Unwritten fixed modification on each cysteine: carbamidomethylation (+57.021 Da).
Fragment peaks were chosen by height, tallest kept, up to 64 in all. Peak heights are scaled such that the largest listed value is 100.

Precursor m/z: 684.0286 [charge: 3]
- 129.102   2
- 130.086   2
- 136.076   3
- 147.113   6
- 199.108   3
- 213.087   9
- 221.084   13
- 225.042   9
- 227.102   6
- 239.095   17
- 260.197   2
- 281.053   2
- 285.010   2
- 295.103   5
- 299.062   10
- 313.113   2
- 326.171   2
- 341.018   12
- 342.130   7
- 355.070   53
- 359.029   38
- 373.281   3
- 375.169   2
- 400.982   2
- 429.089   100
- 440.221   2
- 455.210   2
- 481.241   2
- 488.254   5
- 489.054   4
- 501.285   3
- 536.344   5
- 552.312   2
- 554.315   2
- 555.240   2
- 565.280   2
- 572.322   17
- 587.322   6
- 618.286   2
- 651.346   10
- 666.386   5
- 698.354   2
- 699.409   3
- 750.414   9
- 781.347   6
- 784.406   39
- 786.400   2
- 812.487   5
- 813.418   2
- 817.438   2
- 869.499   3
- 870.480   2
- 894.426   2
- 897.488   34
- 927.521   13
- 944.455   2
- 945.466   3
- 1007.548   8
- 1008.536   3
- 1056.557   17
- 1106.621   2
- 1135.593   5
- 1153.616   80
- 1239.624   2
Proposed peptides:
#1 NM[+15.9949]IIVPEMVGSIVGIYNGK (prob. 0.90)
Elemental formula: C91H152N22O27S2
Explained intensity: 10%
Fragment matches:
- y1-18, 129.102
- y1-17, 130.086
- Y immonium, 136.076
- y1, 147.113
- b3, 375.169
- y4, 481.241
- b4, 488.254
- b5, 587.322
- y6, 651.346
- y7, 750.414
- b7, 813.418
- b8, 944.455
- y10, 1007.548
- y11, 1106.621

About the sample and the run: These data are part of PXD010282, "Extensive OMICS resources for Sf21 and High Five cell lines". Species in the dataset: Spodoptera frugiperda and Trichoplusia ni. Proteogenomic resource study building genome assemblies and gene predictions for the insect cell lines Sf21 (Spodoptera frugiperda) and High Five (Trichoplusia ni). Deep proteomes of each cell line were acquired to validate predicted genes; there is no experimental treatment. Conditions of this sample: strain: High Five; material: cells; extract: tryptic peptides, high pH reversed-phase prefractionated; method: MaxQuant Andromeda peak list, HCD FTMS. The proteins were cleaved with trypsin. The peak lists were processed by MaxQuant, which moves fragments of known charge to their 1+ m/z.